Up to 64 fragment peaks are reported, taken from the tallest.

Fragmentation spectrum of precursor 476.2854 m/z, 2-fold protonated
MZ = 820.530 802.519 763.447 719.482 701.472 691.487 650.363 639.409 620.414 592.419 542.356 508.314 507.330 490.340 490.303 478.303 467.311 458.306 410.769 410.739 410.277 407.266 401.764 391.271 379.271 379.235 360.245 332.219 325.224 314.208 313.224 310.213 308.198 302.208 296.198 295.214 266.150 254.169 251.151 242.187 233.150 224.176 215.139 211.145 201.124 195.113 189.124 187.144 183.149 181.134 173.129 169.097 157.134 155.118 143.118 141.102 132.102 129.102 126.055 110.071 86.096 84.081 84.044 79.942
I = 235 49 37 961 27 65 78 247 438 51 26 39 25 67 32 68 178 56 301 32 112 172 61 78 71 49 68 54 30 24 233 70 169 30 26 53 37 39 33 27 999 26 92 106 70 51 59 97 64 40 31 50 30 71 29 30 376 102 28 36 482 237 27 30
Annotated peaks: [(132.102, "y1"), (189.124, "y2"), (302.208, "y3"), (215.139, "b2"), (650.363, "b6"), (763.447, "b7"), (410.739, "b8^2"), (310.213, "b3-H2O"), (187.144, "a2"), (84.044, "immonium Q-NH3"), (86.096, "immonium L/I"), (110.071, "immonium H")]
Top candidate: TILGHQIGL [tentative, 60%] or none of these [tentative, 40%]
Further peaks fit a co-eluting peptide: KLAPPLVTL (2+, m/z 476.32): y2 233.150, b2 242.187, b3 313.224, y3 332.219, b4 410.277, b5 507.330, y5 542.356, b6 620.414, y6 639.409, b7 719.482, b8 820.530

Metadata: The sample under study is from Homo sapiens. Conditions of this sample: run type: fraction series; strain: SK-N-MC expressing HLA-A*02:01; material: cells; health: Ewing sarcoma; treatment: interferon gamma; dose: 100 IU/mL; time: 24 h; extract: HLA class I peptides (bb7.2 immunoprecipitation); fraction: 5. Proteolytic digestion was not part of the sample preparation. Instrument: Orbitrap Fusion, HCD.